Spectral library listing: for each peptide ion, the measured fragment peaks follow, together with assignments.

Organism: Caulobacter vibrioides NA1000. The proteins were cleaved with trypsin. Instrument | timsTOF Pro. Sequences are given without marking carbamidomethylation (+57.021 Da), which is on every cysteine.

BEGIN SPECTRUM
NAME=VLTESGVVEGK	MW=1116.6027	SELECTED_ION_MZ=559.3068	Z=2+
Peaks
m/z=236.1459, I=4
m/z=243.0829, I=3
m/z=256.0912, I=4
m/z=271.1100, I=4
m/z=272.1592, I=4
m/z=300.1215, I=7
m/z=315.1668, I=17 (y3-H2O)
m/z=333.1750, I=8 (y3)
m/z=334.1460, I=3
m/z=357.1836, I=6
m/z=361.1507, I=5
m/z=376.1532, I=4
m/z=384.1841, I=4
m/z=387.1891, I=4
m/z=393.2289, I=5
m/z=414.2438, I=4
m/z=425.2437, I=9 (b4-H2O)
m/z=430.1874, I=4
m/z=432.2448, I=30 (y4)
m/z=434.2435, I=3
m/z=437.6557, I=6
m/z=444.2278, I=7 (y9-H2O++)
m/z=446.4221, I=4
m/z=453.2302, I=15 (y9++)
m/z=456.2131, I=5
m/z=459.7363, I=4
m/z=466.2000, I=4
m/z=472.2397, I=8
m/z=474.2168, I=5
m/z=491.2699, I=4
m/z=500.7252, I=5
m/z=500.7700, I=6 (y10-H2O++)
m/z=501.2704, I=12
m/z=502.2497, I=9
m/z=502.3025, I=4
m/z=509.7771, I=4 (y10++)
m/z=522.7626, I=4
m/z=524.2047, I=3
m/z=541.3030, I=4
m/z=545.2905, I=8
m/z=550.3049, I=19 (parent-H2O++)
m/z=551.8098, I=5
m/z=552.2860, I=3
m/z=555.2725, I=5
m/z=569.2981, I=3 (b6-H2O)
m/z=570.2996, I=6
m/z=588.3359, I=17 (y6)
m/z=604.2737, I=4
m/z=615.3389, I=10
m/z=668.3677, I=4 (b7-H2O)
m/z=674.3331, I=5
m/z=675.3663, I=40 (y7)
m/z=680.3766, I=4
m/z=699.3789, I=4
m/z=728.4054, I=4
m/z=728.4283, I=8
m/z=768.4360, I=5
m/z=804.4079, I=8 (y8)
m/z=805.4152, I=20
m/z=887.4487, I=8 (y9-H2O)
m/z=905.4561, I=100 (y9)
m/z=1005.4156, I=6
m/z=1018.5290, I=12 (y10)
m/z=1019.5605, I=5
END SPECTRUM
How sure: 99%

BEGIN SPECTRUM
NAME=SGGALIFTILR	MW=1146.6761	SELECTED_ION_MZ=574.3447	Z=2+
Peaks
m/z=227.1752, I=9 (internal LI)
m/z=242.1480, I=10
m/z=245.1241, I=9 (a4)
m/z=271.1761, I=21 (y2-NH3)
m/z=273.1214, I=10 (b4)
m/z=299.1657, I=5
m/z=317.2174, I=12
m/z=328.1864, I=9
m/z=344.1928, I=6
m/z=346.1994, I=10
m/z=353.1464, I=8
m/z=358.2115, I=3 (a5)
m/z=359.2163, I=6
m/z=360.2135, I=13
m/z=382.2094, I=8
m/z=386.2047, I=23 (b5)
m/z=388.2048, I=5
m/z=389.1914, I=4
m/z=403.2623, I=3
m/z=411.2260, I=6
m/z=433.2375, I=6
m/z=471.2982, I=5
m/z=477.7109, I=3
m/z=480.7304, I=3
m/z=484.2157, I=8
m/z=485.2547, I=7
m/z=500.2327, I=4
m/z=502.3336, I=21 (y4)
m/z=514.2095, I=11
m/z=525.7249, I=12
m/z=539.2968, I=6
m/z=544.2877, I=11
m/z=565.8552, I=12
m/z=581.2755, I=4
m/z=619.2662, I=10
m/z=623.2252, I=8
m/z=643.2852, I=7
m/z=644.3420, I=5
m/z=649.4050, I=100 (y5)
m/z=651.9658, I=4
m/z=663.3898, I=2
m/z=664.3405, I=3
m/z=698.3698, I=5
m/z=718.3904, I=44
m/z=720.7600, I=5
m/z=728.3347, I=8
m/z=728.3560, I=9
m/z=762.4903, I=87 (y6)
m/z=764.2080, I=3
m/z=769.0048, I=3
m/z=777.4241, I=5
m/z=804.2366, I=4
m/z=834.4792, I=8
m/z=875.5704, I=52 (y7)
m/z=888.5531, I=3
m/z=890.4801, I=6
m/z=946.6130, I=6 (y8)
m/z=946.6666, I=3
m/z=947.6170, I=10
m/z=947.6414, I=5
m/z=949.5777, I=3
m/z=1004.6372, I=7
m/z=1014.4488, I=7
END SPECTRUM
How sure: 99%

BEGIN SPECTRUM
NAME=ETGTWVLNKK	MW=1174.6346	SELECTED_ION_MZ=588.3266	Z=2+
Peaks
m/z=226.1191, I=24
m/z=243.1411, I=34
m/z=258.1761, I=17 (y2-NH3)
m/z=327.2061, I=13
m/z=328.1874, I=20
m/z=338.2197, I=11
m/z=339.1815, I=11
m/z=345.1631, I=11
m/z=371.1628, I=25 (b4-H2O)
m/z=372.2234, I=38 (y3-NH3)
m/z=384.1748, I=12
m/z=389.2446, I=15 (y3)
m/z=394.1715, I=14
m/z=414.2567, I=11
m/z=428.1981, I=23
m/z=435.7628, I=24 (y7-H2O++)
m/z=438.2755, I=11
m/z=459.2543, I=17
m/z=462.2387, I=11
m/z=464.2804, I=13 (y8-H2O++)
m/z=464.7207, I=17
m/z=465.7693, I=10
m/z=467.2058, I=12
m/z=467.2846, I=15
m/z=481.7692, I=19
m/z=485.2164, I=11
m/z=499.2982, I=11
m/z=502.3354, I=99 (y4)
m/z=502.3523, I=21
m/z=505.7413, I=12
m/z=506.2756, I=11 (b9-H2O++)
m/z=511.2334, I=13
m/z=514.7950, I=18 (y9-H2O++)
m/z=514.8094, I=19
m/z=515.2982, I=20 (y9-NH3++)
m/z=522.2812, I=12
m/z=525.2784, I=14
m/z=529.3003, I=12
m/z=535.9115, I=11
m/z=539.2244, I=22
m/z=561.7980, I=13
m/z=565.7988, I=17
m/z=570.3318, I=11
m/z=571.3004, I=14
m/z=571.3193, I=17
m/z=576.2468, I=14
m/z=579.2728, I=29
m/z=579.3198, I=100 (parent-H2O++)
m/z=579.3371, I=32
m/z=590.3363, I=17
m/z=592.2824, I=26
m/z=601.4044, I=74 (y5)
m/z=611.2768, I=11
m/z=614.4091, I=12
m/z=636.3317, I=11
m/z=692.3525, I=14
m/z=710.4619, I=11
m/z=769.4133, I=17
m/z=787.4755, I=75 (y6)
m/z=849.4683, I=12
m/z=871.5193, I=12 (y7-NH3)
m/z=888.5261, I=18 (y7)
m/z=946.5573, I=22
m/z=1046.6033, I=64 (y9)
END SPECTRUM
How sure: 99%

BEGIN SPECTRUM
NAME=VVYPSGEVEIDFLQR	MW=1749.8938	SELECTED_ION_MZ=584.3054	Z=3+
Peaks
m/z=233.1282, I=8
m/z=264.1051, I=7
m/z=284.1544, I=5
m/z=295.1283, I=5
m/z=302.1174, I=5
m/z=303.1760, I=6 (y2)
m/z=340.1482, I=9
m/z=344.1986, I=8 (b3-H2O)
m/z=354.2214, I=6
m/z=371.1554, I=26 (internal PSGE)
m/z=373.1726, I=13 (internal SGEV)
m/z=382.2072, I=8
m/z=388.2172, I=6
m/z=396.7284, I=7
m/z=416.2589, I=35 (y3)
m/z=431.7291, I=7
m/z=454.1946, I=6
m/z=459.2236, I=6
m/z=470.2209, I=25 (internal PSGEV)
m/z=479.6719, I=5
m/z=485.2489, I=6
m/z=488.2220, I=9
m/z=499.2485, I=6
m/z=534.2194, I=23
m/z=546.2401, I=6
m/z=563.3273, I=65 (y4)
m/z=569.2944, I=9
m/z=575.3006, I=7
m/z=575.6841, I=5
m/z=581.2621, I=7
m/z=599.2659, I=11 (internal PSGEVE)
m/z=605.2857, I=11
m/z=633.2902, I=31
m/z=635.2941, I=8
m/z=660.3463, I=7 (y5-H2O)
m/z=678.3555, I=100 (y5)
m/z=679.3782, I=17
m/z=686.3609, I=6
m/z=695.3390, I=6
m/z=696.8527, I=8
m/z=698.3376, I=6
m/z=704.3631, I=8 (a7)
m/z=732.3338, I=6
m/z=732.3628, I=46 (b7)
m/z=734.3344, I=6
m/z=744.3140, I=5
m/z=755.8388, I=6
m/z=762.3295, I=12
m/z=774.4229, I=7
m/z=791.4393, I=58 (y6)
m/z=827.3771, I=9
m/z=831.4268, I=29 (b8)
m/z=861.2318, I=5
m/z=861.3852, I=6
m/z=917.4373, I=7
m/z=920.4806, I=10 (y7)
m/z=921.4860, I=11 (y7 isotope)
m/z=932.4725, I=7 (a9)
m/z=960.4534, I=13 (b9)
m/z=960.4822, I=7
m/z=990.4384, I=6
m/z=1019.5463, I=8 (y8)
m/z=1168.4611, I=16
m/z=1551.7577, I=20
END SPECTRUM
How sure: 99%